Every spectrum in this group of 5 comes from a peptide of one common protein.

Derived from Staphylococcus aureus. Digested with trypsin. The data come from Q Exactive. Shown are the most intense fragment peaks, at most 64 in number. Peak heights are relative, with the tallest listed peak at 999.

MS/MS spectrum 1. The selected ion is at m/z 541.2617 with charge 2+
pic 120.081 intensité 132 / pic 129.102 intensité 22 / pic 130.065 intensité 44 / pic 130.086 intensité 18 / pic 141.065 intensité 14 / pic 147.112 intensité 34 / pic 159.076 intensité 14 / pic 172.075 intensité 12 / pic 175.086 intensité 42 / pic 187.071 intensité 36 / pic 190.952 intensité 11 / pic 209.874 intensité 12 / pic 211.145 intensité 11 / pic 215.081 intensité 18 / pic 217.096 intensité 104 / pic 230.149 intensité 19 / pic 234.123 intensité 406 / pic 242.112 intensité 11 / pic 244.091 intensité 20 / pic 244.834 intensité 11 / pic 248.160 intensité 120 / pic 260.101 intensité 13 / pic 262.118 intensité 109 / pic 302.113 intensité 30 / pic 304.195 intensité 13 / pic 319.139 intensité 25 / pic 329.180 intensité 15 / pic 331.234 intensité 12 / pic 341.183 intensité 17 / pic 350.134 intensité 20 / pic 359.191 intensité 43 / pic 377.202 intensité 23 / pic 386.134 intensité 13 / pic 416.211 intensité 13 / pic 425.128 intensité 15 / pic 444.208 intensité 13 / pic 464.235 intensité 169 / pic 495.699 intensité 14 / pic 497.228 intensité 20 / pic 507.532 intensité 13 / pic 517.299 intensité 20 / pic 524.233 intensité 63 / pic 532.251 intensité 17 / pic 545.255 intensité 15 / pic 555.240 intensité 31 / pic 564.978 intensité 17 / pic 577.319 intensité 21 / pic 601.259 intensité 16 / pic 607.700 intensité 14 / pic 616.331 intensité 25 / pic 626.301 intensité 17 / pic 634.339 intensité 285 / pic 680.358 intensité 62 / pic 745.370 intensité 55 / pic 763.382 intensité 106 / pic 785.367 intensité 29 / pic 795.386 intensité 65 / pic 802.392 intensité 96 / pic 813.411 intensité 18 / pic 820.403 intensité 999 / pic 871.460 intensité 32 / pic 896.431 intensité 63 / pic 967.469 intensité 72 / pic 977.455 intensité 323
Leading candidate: NFGEGLSETK
Chance of being right: 0.99
Not ruled out: n/a
Identified fragments: y8 820.403, a2 234.123, y6 634.339, y4 464.235, imm F 120.081, y2 248.160, b2 262.118, y7 763.382, y8-H2O 802.392, y9 967.469, y7-H2O 745.370, y3-H2O 359.191, internal GE 187.071, y1 147.112, b3-NH3 302.113, y6-H2O 616.331, b3 319.139, y3 377.202, y1-H2O 129.102, y5 577.319, internal GEG 244.091, y2-H2O 230.149, y1-NH3 130.086, precursor-H2O++ 532.251, b6-NH3 601.259, internal GE-CO 159.076

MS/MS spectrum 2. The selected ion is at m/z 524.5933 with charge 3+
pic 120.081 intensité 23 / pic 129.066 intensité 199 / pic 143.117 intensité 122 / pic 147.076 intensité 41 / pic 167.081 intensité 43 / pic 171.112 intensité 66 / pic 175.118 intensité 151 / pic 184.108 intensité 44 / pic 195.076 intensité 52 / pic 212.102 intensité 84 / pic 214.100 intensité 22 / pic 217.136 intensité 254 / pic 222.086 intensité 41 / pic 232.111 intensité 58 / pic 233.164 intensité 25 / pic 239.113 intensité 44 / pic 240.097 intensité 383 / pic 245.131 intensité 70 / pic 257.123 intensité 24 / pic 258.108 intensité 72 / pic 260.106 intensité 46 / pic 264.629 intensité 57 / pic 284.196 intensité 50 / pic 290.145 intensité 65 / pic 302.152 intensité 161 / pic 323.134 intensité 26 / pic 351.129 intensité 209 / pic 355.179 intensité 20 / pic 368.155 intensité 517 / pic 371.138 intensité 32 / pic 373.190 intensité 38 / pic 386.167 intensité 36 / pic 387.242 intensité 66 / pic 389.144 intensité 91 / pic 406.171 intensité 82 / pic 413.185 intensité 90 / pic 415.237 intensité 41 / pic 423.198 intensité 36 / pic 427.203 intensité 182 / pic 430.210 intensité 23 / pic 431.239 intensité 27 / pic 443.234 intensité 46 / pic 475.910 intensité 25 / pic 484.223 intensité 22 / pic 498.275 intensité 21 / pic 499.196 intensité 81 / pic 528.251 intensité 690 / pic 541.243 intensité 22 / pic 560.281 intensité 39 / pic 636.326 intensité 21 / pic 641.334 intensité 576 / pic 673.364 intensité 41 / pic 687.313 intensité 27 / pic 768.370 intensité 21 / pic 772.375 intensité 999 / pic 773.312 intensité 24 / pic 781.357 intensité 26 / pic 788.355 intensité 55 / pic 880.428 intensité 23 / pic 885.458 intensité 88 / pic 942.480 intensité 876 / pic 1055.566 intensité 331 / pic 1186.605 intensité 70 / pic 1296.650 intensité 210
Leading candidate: EQQMIGIMITHDR
Chance of being right: 0.99
Not ruled out: n/a
Identified fragments: y6 772.375, y8 942.480, y4 528.251, y5 641.334, b3-H2O 368.155, b2-H2O 240.097, y9 1055.566, internal MI-CO 217.136, y11-H2O 1296.650, y3 427.203, internal MIG 302.152, y1 175.118, internal IG-CO 143.117, y7 885.458, b4-H2O 499.196, b2 258.108, internal MI 245.131, y10 1186.605, internal IG 171.112, y2 290.145, internal QM-CO 232.111, y4++ 264.629, internal IGI 284.196, internal QM 260.106, y7++ 443.234, internal TH 239.113, internal MIGI 415.237, internal QMI 373.190, b3 386.167, b6 687.313, internal QQ 257.123, internal QMIG 430.210

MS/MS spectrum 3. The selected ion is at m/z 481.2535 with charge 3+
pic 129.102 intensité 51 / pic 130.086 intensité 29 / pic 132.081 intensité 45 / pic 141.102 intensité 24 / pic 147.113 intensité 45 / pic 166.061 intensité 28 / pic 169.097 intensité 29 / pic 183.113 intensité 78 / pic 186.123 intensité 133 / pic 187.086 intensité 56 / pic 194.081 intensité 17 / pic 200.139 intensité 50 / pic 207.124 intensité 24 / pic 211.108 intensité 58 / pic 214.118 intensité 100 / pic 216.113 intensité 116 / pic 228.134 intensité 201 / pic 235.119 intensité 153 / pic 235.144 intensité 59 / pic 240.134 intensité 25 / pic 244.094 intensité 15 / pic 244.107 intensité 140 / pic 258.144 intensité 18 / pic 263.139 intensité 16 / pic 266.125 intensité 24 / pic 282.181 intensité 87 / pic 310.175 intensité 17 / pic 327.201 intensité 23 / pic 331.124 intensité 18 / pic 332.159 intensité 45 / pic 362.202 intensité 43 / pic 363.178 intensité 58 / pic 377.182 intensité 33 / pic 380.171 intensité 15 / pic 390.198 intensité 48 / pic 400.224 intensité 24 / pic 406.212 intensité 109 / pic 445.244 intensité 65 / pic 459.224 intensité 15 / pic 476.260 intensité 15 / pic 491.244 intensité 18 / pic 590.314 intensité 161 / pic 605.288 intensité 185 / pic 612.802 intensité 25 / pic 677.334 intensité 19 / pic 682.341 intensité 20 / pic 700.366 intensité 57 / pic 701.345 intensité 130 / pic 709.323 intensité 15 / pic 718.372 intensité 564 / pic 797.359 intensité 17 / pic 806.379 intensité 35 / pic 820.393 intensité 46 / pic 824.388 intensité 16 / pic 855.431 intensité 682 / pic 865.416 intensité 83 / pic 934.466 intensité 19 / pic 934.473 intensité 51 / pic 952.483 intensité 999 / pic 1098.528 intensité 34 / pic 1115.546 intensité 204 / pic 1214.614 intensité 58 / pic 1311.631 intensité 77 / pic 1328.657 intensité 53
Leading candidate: LNVYPHQLSGGEK
Chance of being right: 0.99
Not ruled out: n/a
Identified fragments: y9 952.483, y8 855.431, y7 718.372, y10 1115.546, b2 228.134, y6 590.314, internal PH 235.119, internal NV-CO 186.123, y7-NH3 701.345, internal NV 214.118, y12-NH3 1311.631, internal VY-CO 235.144, b2-NH3 211.108, y11 1214.614, internal PHQ 363.178, y7-H2O 700.366, y4-NH3++ 187.086, y12 1328.657, y1-H2O 129.102, y9-H2O 934.473, a2 200.139, y4 390.198, y1 147.113, y10-NH3 1098.528, internal NVY 377.182, y1-NH3 130.086, internal HQ 266.125, internal PH-CO 207.124, b3 327.201, internal SGGE 331.124, y2-H2O 258.144, b3-NH3 310.175, internal VY 263.139, internal GGE 244.094, internal PHQL 476.260

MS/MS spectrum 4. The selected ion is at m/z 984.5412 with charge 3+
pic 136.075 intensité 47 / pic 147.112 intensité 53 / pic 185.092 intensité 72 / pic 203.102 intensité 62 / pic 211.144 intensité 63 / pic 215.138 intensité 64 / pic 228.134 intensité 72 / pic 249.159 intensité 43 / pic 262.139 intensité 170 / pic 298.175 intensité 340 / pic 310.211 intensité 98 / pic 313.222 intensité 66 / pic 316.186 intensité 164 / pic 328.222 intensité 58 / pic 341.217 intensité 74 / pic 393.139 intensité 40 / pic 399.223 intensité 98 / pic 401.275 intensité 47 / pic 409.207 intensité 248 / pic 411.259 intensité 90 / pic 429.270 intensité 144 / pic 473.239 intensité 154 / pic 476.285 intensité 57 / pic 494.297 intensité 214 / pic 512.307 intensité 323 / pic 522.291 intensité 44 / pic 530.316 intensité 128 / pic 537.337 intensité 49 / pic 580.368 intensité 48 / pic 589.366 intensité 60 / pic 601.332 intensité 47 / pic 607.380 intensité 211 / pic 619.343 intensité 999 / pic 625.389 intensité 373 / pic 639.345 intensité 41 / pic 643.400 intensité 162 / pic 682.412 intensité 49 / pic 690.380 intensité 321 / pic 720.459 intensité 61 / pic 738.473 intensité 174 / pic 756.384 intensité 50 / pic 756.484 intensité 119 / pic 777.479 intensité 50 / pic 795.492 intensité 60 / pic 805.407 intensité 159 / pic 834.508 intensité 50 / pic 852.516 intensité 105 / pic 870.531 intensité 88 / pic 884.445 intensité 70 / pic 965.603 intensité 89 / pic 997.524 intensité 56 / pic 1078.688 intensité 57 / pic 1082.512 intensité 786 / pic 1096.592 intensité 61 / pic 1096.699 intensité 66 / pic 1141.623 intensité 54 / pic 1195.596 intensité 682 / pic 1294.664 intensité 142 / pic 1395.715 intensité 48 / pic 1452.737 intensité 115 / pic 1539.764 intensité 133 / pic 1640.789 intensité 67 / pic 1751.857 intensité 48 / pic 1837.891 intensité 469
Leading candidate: TTLLTILGGLLSQTSGTVLYNDAPLFDK
Chance of being right: 0.99
Not ruled out: n/a
Identified fragments: y5 619.343, y9 1082.512, y10 1195.596, y17-H2O 1837.891, b6-H2O 625.389, b3-H2O 298.175, b5-H2O 512.307, y6 690.380, y3 409.207, b7-H2O 738.473, y2 262.139, b3 316.186, b6 643.400, y7 805.407, internal PLFD 473.239, b4 429.270, y11 1294.664, y14 1539.764, b5 530.316, b7 756.484, y13 1452.737, b9-H2O 852.516, internal TLL-H2O 310.211, b4-H2O 411.259, b10-H2O 965.603, b9 870.531, internal ILGG 341.217, b2-H2O 185.092, internal LGG 228.134, b11 1096.699, internal TL 215.138, internal PL 211.144, b2 203.102, b8-H2O 795.492, internal TLL 328.222, b11-H2O 1078.688, y1 147.112, y16-NH3 1751.857, y12 1395.715, imm Y 136.075, a4 401.275, y5-H2O 601.332, y4 522.291, internal YND 393.139

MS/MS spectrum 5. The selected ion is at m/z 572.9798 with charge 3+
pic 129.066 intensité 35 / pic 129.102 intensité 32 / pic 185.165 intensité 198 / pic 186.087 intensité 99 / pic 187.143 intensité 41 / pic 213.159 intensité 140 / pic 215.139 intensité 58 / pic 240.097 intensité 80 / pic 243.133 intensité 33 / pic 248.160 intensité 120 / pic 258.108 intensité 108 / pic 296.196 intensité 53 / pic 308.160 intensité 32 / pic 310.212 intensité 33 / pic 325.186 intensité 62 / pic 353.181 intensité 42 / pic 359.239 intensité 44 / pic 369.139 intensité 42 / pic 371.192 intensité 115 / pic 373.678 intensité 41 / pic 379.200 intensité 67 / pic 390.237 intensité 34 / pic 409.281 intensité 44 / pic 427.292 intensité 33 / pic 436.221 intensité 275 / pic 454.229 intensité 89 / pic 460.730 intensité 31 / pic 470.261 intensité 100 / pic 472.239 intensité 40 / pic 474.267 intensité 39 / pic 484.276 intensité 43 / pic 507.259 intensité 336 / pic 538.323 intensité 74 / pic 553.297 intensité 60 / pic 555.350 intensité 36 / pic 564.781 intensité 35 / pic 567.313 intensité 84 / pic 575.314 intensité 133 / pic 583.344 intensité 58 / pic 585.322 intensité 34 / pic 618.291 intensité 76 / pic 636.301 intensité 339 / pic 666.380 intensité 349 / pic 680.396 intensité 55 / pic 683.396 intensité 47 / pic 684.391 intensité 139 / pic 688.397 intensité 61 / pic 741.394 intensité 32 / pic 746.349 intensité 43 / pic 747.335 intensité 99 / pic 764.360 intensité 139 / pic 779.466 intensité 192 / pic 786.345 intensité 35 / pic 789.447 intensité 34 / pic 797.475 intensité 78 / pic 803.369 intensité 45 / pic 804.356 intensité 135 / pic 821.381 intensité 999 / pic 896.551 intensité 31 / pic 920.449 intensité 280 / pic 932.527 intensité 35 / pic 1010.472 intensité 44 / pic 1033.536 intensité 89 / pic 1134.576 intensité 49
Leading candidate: VIEQLTLVGQEAGMTK
Chance of being right: 0.99
Not ruled out: n/a
Identified fragments: y8 821.381, b6-H2O 666.380, y6 636.301, y5 507.259, y9 920.449, y4 436.221, a2 185.165, b7-H2O 779.466, b2 213.159, b6 684.391, y7 764.360, y8-NH3 804.356, y2 248.160, internal IEQ 371.192, internal EQ 258.108, b4 470.261, y7-NH3 747.335, internal GQ 186.087, y10 1033.536, internal EQ-H2O 240.097, b7 797.475, y6-H2O 618.291, y3 379.200, internal LT 215.139, b5 583.344, y11 1134.576, y8-H2O 803.369, internal IEQL 484.276, y7-H2O 746.349, internal IEQ-H2O 353.181, internal LT-CO 187.143, y7-H2O++ 373.678, internal EQLT 472.239, a5 555.350, internal AG 129.066, internal LTLV 427.292, internal IE 243.133, y1-H2O 129.102, y9++ 460.730, b8 896.551
Likely co-fragmented peptide: FEIHGDNLTITDAIR/3 at m/z 572.30, with y3 359.239, y4 474.267, y5 575.314, y6 688.397, y7 789.447

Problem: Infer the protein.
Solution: Putative hemin import ATP-binding protein HrtA (hrtA, Q99RR8).

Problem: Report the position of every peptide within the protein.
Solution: NFGEGLSETK (11-20), TTLLTILGGLLSQTSGTVLYNDAPLFDK (46-73), VIEQLTLVGQEAGMTK (100-115), LNVYPHQLSGGEK (135-147), EQQMIGIMITHDR (190-202).

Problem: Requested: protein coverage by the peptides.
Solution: Coverage by residue: 80 of 221 (36%).